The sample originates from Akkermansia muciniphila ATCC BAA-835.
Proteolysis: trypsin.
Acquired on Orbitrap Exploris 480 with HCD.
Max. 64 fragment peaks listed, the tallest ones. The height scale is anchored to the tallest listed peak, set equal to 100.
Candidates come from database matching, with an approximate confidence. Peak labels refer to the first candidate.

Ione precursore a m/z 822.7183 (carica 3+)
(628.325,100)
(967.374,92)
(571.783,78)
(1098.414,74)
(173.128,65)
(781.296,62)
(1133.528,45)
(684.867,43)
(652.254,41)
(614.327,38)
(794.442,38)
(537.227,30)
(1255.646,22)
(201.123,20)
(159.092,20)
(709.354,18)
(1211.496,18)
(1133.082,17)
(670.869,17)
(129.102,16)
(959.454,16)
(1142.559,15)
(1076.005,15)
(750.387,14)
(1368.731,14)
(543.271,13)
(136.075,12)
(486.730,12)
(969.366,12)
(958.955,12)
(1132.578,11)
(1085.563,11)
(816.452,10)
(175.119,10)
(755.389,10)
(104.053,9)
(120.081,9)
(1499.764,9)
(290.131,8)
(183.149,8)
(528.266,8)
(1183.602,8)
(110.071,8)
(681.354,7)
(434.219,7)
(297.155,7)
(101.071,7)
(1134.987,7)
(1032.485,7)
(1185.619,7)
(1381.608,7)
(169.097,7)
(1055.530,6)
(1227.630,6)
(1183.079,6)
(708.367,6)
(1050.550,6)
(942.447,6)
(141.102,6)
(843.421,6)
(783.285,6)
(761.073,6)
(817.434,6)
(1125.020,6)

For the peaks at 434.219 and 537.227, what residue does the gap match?
Gap of 103.008 observed, consistent with residue mass 103.009 for cysteine (C).

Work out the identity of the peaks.
175.119 is y1, 434.219 is y4, 537.227 is y5, 652.254 is y6, 781.296 is y7, 967.374 is y8, 1098.414 is y9, 1211.496 is y10, 1381.608 is y12, 958.955 is y16^2, 1032.485 is y17^2, 1076.005 is y18^2, 201.123 is b2, 486.730 is b8^2, 543.271 is b9^2, 1142.559 is b10, 571.783 is b10^2, 1255.646 is b11, 628.325 is b11^2, 1368.731 is b12, 684.867 is b12^2, 1499.764 is b13, 750.387 is b13^2, 173.128 is a2, 528.266 is int(SFHR), 104.053 is M immonium, 110.071 is H immonium, 120.081 is F immonium, 159.092 is W immonium, 959.454 is y16^2 iso1

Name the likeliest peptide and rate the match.
TVDSFHRELGLIMWEDCGMAR
Estimated confidence: almost certain

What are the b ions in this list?
b2, b8, b9, b10, b11, b12 and b13.

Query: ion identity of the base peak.
The ion at m/z 628.325 is b11^2, corresponding to the first 11 residues (TVDSFHRELGL), charge 2+.

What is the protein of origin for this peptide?
succinate dehydrogenase (Amuc_0985, B2UQS9), residues 512 to 532.

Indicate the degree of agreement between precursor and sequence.
Error +1.6 ppm vs. calculated m/z 822.7169.